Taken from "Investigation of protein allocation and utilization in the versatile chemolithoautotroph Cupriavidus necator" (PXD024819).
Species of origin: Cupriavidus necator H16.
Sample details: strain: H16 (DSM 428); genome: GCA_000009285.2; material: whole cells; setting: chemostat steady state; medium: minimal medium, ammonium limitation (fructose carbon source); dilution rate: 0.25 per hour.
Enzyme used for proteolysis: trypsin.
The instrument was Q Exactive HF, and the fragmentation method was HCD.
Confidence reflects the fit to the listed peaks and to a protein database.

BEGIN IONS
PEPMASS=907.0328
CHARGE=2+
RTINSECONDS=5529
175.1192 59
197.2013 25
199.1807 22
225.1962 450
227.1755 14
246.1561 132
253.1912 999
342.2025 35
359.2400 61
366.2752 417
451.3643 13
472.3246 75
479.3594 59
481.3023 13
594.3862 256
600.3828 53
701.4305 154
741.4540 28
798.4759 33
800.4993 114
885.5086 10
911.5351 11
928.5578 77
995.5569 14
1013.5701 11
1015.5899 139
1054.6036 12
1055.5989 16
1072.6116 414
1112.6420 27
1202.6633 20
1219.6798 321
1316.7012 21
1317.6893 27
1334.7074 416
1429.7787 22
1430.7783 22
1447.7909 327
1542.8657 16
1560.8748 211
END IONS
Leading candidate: [Delta:H(2)C(2)]-ILILDFGSQVTQLIAR
Confidence: 0.85
Modified residues: an acetaldehyde adduct on the N-terminus
Monoisotopic mass: 1812.0509 Da
Precursor mass error: +0.1 ppm
Cleavages seen: 14 of 15
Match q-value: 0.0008
Source protein: GMP synthase [glutamine-hydrolyzing] (guaA, Q0KA43)
Protein positions: 5-20
Organism: Cupriavidus necator
Observed mass: 1812.051 Da
Stretches of unproven order: I1-L2
Annotated peaks:
y1: 175.1192
int LI-28: 199.1807
a2: 225.1962
int LI: 227.1755
y2: 246.1561
b2: 253.1912
int ILD: 342.2025
y3: 359.2400
b3: 366.2752
a4: 451.3643
y4: 472.3246
b4: 479.3594
b5: 594.3862
y5: 600.3828
y6: 701.4305
b6: 741.4540
b7: 798.4759
y7: 800.4993
b8: 885.5086
y8-17: 911.5351
y8: 928.5578
b9-18: 995.5569
b9: 1013.5701
y9: 1015.5899
y10-18: 1054.6036
y10: 1072.6116
b10: 1112.6420
y11-17: 1202.6633
y11: 1219.6798
y12-18: 1316.7012
y12-17: 1317.6893
y12: 1334.7074
y13-18: 1429.7787
y13-18 M+1: 1430.7783
y13: 1447.7909
y14-18: 1542.8657
y14: 1560.8748